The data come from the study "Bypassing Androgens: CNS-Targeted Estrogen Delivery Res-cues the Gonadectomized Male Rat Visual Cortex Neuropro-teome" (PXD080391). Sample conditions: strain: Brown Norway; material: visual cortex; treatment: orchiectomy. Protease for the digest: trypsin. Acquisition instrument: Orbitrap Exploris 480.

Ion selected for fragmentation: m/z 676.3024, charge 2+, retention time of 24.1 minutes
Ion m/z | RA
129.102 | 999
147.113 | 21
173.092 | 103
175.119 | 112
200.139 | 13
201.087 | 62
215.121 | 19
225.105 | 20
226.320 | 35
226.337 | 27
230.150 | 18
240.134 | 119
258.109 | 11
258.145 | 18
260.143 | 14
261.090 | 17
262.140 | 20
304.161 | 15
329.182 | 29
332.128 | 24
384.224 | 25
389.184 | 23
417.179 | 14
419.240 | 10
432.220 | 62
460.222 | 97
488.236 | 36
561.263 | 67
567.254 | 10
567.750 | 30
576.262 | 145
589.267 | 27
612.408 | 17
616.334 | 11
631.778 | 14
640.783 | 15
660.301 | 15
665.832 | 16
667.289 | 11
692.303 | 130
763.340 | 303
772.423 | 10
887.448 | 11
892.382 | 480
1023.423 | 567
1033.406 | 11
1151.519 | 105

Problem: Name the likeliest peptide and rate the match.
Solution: AEKMEAMEQER, 99%

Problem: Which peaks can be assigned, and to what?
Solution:
- 173.092: a2
- 175.119: y1
- 201.087: b2
- 230.150: int EK-CO
- 240.134: int EK-H2O
- 258.109: int EQ
- 258.145: int EK
- 260.143: int KM
- 261.090: int ME
- 304.161: y2
- 329.182: b3
- 332.128: int MEA
- 389.184: int EKM
- 432.220: y3
- 460.222: b4
- 561.263: y4
- 567.254: y9-H2O++
- 567.750: y9-NH3++
- 576.262: y9++
- 589.267: b5
- 631.778: y10-H2O++
- 640.783: y10++
- 660.301: b6
- 692.303: y5
- 763.340: y6
- 892.382: y7
- 1023.423: y8
- 1151.519: y9

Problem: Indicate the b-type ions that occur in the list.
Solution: b2, b3, b4, b5 and b6.

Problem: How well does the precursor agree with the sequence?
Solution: Calculated m/z 676.3027 implies an error of -0.4 ppm.

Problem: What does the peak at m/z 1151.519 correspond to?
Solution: m/z 1151.519 is identified as y9, representing the last 9 residues (KMEAMEQER), charge 1+.